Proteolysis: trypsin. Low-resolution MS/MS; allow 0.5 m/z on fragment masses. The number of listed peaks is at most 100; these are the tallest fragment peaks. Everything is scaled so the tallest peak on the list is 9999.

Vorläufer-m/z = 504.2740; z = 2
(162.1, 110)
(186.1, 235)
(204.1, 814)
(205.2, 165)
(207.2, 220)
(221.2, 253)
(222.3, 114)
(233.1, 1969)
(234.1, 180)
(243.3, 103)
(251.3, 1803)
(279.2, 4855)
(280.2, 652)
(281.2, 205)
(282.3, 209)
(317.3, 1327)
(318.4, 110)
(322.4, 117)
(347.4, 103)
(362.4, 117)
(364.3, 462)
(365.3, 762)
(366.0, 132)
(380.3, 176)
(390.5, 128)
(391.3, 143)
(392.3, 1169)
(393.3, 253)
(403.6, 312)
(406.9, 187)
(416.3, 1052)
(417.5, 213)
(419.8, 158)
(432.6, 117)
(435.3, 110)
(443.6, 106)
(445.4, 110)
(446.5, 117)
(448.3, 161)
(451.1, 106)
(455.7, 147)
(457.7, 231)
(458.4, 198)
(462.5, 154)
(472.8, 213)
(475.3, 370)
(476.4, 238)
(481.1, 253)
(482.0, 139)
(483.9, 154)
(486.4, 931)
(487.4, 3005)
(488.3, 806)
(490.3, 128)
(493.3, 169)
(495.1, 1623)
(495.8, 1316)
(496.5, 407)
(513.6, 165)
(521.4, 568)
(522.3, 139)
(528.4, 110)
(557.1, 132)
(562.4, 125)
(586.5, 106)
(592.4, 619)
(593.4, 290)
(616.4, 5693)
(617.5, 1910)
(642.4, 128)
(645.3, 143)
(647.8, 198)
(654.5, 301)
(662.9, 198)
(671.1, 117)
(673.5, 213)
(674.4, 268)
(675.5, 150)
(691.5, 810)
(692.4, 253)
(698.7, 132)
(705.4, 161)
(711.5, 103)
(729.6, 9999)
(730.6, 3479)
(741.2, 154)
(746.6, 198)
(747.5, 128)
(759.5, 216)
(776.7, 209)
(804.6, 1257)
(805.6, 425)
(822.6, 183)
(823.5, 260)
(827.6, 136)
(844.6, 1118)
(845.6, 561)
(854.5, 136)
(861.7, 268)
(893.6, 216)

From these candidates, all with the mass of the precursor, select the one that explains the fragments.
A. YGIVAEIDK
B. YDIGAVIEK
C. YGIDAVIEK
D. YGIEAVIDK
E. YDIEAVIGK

Answer E: YDIEAVIGK. b and y ions matched in the spectrum: 5 for A, 9 for B, 6 for C, 5 for D and 15 for E.

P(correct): 99%
Marked peaks: 204.1 [y2]; 317.3 [y3]; 416.3 [y4]; 487.4 [y5]; 616.4 [y6]; 729.6 [y7]; 365.3 [y7++]; 844.6 [y8]; 279.2 [b2]; 392.3 [b3]; 521.4 [b4]; 592.4 [b5]; 691.5 [b6]; 804.6 [b7]; 673.5 [b6-H2O]; 251.3 [a2]; 364.3 [a3]; 495.1 [precursor-H2O++]; 393.3 [b3 isotope]; 417.5 [y4 isotope]; 488.3 [y5 isotope]; 522.3 [b4 isotope]; 593.4 [b5 isotope]; 617.5 [y6 isotope]; 692.4 [b6 isotope]; 730.6 [y7 isotope]; 805.6 [b7 isotope]; 845.6 [y8 isotope]